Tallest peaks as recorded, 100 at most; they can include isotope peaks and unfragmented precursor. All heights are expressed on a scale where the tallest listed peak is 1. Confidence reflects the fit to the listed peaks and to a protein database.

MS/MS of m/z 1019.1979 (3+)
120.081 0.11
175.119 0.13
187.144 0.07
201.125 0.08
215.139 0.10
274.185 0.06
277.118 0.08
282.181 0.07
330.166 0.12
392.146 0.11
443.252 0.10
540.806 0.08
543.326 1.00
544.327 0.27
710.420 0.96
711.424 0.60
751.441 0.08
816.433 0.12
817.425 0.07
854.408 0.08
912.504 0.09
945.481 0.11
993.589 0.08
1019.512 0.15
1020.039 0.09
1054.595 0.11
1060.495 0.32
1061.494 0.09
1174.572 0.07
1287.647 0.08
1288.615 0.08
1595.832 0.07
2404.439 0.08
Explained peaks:
Imm-F: 120.081
y1: 175.119
b2: 201.125
y2: 274.185
int FE: 277.118
int PAI: 282.181
int SLE: 330.166
int FED: 392.146
b4: 443.252
b11 2+: 540.806
y5: 543.326
y5 isotope: 544.327
y7: 816.433
b9: 912.504
y8: 945.481
y9: 1060.495
y9 isotope: 1061.494
y11: 1287.647
Top candidate: LSLELGGKNPAIIFEDANLDEC[Carbamidomethyl]IPATVR
Confidence in the match: 0.90
Modified residues: carbamidomethylation on C22; Molecular formula: C134H219N35O44S; Calculated mass: 3054.5696 Da; Backbone bonds with an ion: 11 of 27; Taxon: Homo sapiens; Observed mass: 3054.572 Da; Order not shown by the fragments: L1-S2, L3-E4, L5-N9, P10-A11, I12-A17, N18-L19, C22-I23, P24-T26

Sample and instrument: organism=Homo sapiens. Protein digestion was performed with trypsin. Recorded on Q Exactive HF.